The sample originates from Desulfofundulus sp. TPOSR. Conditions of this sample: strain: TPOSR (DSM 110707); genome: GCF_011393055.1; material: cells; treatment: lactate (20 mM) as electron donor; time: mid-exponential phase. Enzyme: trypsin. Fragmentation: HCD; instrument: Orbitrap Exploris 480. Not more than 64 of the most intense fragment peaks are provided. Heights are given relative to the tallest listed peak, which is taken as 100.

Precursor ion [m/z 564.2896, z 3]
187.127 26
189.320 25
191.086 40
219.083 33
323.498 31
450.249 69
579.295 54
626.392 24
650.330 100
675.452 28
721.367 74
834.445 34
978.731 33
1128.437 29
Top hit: SMAPIIDELAAEFAGR
How sure: 90%
Mass error: +4.3 ppm
Neutral mass: 1689.847 Da
Stretches of unproven order: S1-M2, A3-E8, F13-R16
Fragment matches: 650.330 = y(6) | 721.367 = y(7) | 450.249 = y(4) | 579.295 = y(5) | 191.086 = a(2) | 834.445 = y(8) | 219.083 = b(2)